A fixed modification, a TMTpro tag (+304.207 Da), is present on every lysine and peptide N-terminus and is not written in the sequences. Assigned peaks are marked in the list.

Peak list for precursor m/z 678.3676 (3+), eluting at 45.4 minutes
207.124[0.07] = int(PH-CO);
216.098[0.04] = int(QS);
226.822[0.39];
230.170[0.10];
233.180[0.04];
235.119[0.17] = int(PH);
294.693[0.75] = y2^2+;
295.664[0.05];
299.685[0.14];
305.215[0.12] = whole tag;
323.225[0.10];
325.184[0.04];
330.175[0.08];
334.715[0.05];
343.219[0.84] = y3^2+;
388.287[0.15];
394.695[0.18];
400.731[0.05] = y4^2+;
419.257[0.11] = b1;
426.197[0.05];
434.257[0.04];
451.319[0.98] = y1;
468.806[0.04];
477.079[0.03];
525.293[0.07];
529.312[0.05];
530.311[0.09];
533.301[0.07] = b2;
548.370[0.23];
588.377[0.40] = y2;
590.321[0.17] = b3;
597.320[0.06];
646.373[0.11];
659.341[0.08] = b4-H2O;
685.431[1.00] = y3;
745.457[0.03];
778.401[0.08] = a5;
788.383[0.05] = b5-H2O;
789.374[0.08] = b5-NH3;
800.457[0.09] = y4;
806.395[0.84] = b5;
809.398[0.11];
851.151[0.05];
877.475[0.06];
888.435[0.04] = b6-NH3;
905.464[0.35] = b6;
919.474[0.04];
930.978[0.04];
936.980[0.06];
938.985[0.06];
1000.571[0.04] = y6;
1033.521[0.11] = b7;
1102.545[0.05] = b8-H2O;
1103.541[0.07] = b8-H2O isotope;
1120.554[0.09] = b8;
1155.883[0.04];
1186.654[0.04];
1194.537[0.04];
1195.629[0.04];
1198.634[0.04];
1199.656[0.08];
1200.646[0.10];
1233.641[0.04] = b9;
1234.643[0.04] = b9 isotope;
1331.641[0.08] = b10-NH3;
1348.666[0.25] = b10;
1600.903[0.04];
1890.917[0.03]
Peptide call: NNGSEVQSLDPHK [confident]
PTMs: only the fixed ones; Chemical formula: C74[13C]14H143N21[15N]4O29; Error: -1.2 ppm; Explained intensity: 70%; Backbone bonds with an ion: 11 of 12; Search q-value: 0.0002; Measured neutral mass: 2032.081 Da; Residues the ladder does not order: S4-E5

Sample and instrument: Protease: trypsin. Spectra were acquired on Orbitrap Fusion Lumos.